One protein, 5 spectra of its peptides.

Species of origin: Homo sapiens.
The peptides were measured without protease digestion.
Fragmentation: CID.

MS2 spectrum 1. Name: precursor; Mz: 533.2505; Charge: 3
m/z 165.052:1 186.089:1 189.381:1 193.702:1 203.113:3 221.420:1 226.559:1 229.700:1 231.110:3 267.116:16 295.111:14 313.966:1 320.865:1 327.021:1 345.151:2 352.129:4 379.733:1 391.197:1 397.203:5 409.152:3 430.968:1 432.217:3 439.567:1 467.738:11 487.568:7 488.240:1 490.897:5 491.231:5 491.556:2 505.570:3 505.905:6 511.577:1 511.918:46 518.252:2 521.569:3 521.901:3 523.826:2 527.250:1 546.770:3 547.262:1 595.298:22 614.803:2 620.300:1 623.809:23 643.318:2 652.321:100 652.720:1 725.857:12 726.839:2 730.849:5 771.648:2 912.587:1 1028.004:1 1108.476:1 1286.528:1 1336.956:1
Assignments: 267.12 a2, 295.11 b2, 352.13 b3, 409.15 b4, 432.22 y8^2, 467.74 y9^2, 511.92 precursor-CH4SO^3, 518.25 y10^2, 527.25 precursor-H2O^3, 546.77 y11^2, 595.30 y12^2, 614.80 y13-H2O^2, 620.30 y6, 623.81 y13^2, 643.32 y14-H2O^2, 652.32 y14^2, 725.86 y15^2
Likeliest peptide: M(+15.99)FGGPGTASRPSSSRS [99%]

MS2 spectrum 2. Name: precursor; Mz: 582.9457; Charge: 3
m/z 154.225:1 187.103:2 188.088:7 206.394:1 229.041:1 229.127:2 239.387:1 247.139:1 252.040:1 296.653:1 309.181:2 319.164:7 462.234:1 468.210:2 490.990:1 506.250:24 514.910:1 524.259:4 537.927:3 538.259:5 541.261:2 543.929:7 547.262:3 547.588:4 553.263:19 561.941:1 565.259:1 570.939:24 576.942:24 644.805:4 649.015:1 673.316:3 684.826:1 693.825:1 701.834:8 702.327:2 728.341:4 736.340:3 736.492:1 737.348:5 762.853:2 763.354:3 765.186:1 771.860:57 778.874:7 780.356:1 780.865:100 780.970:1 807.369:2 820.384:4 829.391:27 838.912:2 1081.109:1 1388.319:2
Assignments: 576.94 precursor-H2O^3, 644.81 b11^2, 673.32 b12^2, 684.83 y13-H2O^2, 693.83 y13^2, 701.83 b13^2, 728.34 y14-H2O^2, 737.35 y14^2, 771.86 y15-H2O^2, 778.87 b15^2, 780.87 y15^2, 820.38 b16-H2O^2, 829.39 b16^2
Likeliest peptide: SVSSSSYRRMFGGPGTA [99%]

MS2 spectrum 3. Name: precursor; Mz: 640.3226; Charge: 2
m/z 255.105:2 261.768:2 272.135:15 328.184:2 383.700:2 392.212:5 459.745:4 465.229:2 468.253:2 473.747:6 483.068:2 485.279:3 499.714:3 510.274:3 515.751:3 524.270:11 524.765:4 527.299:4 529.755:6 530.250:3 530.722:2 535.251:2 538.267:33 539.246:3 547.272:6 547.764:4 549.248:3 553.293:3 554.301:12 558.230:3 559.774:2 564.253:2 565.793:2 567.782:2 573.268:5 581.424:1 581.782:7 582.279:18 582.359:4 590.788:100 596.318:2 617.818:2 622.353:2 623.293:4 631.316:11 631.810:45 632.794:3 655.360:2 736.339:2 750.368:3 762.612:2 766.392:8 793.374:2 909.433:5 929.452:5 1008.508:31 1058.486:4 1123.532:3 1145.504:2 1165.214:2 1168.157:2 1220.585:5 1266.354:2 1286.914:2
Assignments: 255.11 b2-NH3, 272.14 b2, 328.18 b5^2, 383.70 b6-NH3^2, 392.21 b6^2, 465.23 b7-NH3^2, 473.75 b7^2, 510.27 b4-NH3, 527.30 b4, 529.76 b8-NH3^2, 538.27 b8^2, 573.27 b9-NH3^2, 581.78 b9^2, 631.32 precursor-H2O^2, 631.81 precursor-NH3^2, 655.36 b5, 766.39 b6-NH3, 909.43 y7, 929.45 b7-NH3, 1008.51 y8, 1058.49 b8-NH3, 1123.53 y9
Likeliest peptide: RDVRQQYESV [99%]

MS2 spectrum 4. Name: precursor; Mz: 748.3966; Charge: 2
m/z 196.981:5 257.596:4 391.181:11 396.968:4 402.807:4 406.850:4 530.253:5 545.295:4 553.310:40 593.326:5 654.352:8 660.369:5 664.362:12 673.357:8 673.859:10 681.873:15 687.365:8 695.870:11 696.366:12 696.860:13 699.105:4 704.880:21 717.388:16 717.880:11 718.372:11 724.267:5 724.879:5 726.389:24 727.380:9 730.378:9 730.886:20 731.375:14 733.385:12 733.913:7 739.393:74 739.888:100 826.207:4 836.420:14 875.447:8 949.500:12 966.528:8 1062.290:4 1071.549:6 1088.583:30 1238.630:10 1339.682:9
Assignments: 391.18 y4, 530.25 y5-NH3, 553.31 b10^2, 593.33 b11-NH3^2, 660.37 y6, 687.37 b13-NH3^2, 695.87 b13^2, 696.37 b13^2+i, 739.39 precursor-H2O^2, 739.89 precursor-NH3^2, 836.42 b8, 875.45 y9, 949.50 b9, 1088.58 b10-NH3, 1238.63 y12, 1339.68 y13
Likeliest peptide: RTYSLGSALRPSTS [99%]

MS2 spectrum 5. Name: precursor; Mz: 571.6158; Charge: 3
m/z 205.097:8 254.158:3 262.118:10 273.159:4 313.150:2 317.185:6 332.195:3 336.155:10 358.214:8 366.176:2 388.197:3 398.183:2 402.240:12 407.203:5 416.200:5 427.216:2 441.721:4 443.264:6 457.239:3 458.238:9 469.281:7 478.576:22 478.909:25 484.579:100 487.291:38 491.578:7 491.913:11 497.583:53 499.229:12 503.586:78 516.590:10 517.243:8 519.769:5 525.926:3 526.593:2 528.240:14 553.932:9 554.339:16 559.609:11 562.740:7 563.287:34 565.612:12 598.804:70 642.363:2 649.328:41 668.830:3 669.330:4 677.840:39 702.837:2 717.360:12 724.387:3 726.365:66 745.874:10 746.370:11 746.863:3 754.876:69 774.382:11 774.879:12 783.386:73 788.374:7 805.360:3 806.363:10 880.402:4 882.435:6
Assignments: 205.10 b2, 262.12 b3, 313.15 int. GPGT, 398.18 b5-H2O, 407.20 b9-H2O^2, 441.72 y8^2, 484.58 y14^3, 499.23 b6-H2O, 503.59 y15^3, 517.24 b6, 519.77 y9^2, 563.29 y10^2, 565.61 precursor-H2O^3, 598.80 y11^2, 649.33 y12^2, 668.83 y13-H2O^2, 669.33 y13-NH3^2, 677.84 y13^2, 717.36 y14-H2O^2, 726.37 y14^2, 745.87 y15-H2O^2, 746.37 y15-H2O^2+i, 754.88 y15^2, 774.38 y16-H2O^2, 774.88 y16-NH3^2, 783.39 y16^2, 882.44 y8
Likeliest peptide: FGGPGTASRPSSSRSYV [99%]

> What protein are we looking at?
Vimentin (VIM, P08670).

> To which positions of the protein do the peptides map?
SVSSSSYRRMFGGPGTA (5-21), MFGGPGTASRPSSSRS (14-29), FGGPGTASRPSSSRSYV (15-31), RTYSLGSALRPSTS (36-49), RDVRQQYESV (270-279).

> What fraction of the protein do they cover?
Coverage 11% (51/466 residues).